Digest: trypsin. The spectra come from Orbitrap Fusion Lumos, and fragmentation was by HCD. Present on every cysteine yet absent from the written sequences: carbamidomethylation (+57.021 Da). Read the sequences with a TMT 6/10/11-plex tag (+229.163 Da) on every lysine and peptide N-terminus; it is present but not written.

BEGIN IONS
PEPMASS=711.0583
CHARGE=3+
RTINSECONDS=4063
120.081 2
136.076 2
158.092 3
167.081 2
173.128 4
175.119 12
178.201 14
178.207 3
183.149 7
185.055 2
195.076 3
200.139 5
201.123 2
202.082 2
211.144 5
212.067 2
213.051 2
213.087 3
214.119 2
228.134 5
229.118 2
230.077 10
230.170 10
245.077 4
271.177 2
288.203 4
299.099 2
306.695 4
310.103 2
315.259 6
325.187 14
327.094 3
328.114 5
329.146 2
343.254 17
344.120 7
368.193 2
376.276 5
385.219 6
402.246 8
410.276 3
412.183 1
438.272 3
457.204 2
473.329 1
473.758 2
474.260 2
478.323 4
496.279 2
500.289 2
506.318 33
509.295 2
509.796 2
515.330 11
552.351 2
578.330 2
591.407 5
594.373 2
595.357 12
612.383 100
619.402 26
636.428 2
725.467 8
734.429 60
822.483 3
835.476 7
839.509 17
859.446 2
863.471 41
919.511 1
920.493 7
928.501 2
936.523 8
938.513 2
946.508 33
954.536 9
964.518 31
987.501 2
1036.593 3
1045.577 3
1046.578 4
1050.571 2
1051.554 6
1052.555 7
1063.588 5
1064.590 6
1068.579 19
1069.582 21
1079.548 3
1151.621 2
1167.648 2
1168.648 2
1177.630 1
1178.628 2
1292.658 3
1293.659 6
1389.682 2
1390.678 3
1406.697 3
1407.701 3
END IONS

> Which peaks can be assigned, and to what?
Imm-Y 136.08, y1-NH3 158.09, int(TV-CO) 173.13, y1 175.12, int(IP-CO) 183.15, int(NI-CO) 200.14, int(TV) 201.12, int(ND-CO) 202.08, int(IP) 211.14, int(VN) 214.12, int(NI) 228.13, int(ID) 229.12, int(ND) 230.08, tag ion 230.17, int(DE) 245.08, y2-NH3 271.18, y2 288.20, y5++ 306.70, a1 315.26, int(NIP) 325.19, int(VND) 329.15, b1 343.25, int(NDN) 344.12, y3-NH3 385.22, y3 402.25, int(NIPL) 438.27, int(NDNI) 457.20, a2 478.32, b2 506.32, y4 515.33, a3 591.41, y5-NH3 595.36, y5 612.38, b3 619.40, y6 725.47, b4 734.43, y7-NH3 822.48, a5 835.48, y7 839.51, b5 863.47, y8-H2O 936.52, b6-H2O 946.51, y8 954.54, b6 964.52, b7-H2O 1045.58, y9-H2O 1050.57, y9-NH3 1051.55, y9-NH3 iso1 1052.56, b7 1063.59, b7 iso1 1064.59, y9 1068.58, y9 iso1 1069.58, y10 1167.65, y10 iso1 1168.65, b8 1177.63, b9 1292.66, b10-NH3 1389.68, b10-NH3 iso1 1390.68, b10 1406.70, b10 iso1 1407.70

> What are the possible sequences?
LYIDETVNDNIPLNLR - almost certain

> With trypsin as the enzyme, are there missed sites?
None were missed.

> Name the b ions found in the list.
b1, b2, b3, b4, b5, b6, b7, b8, b9 and b10.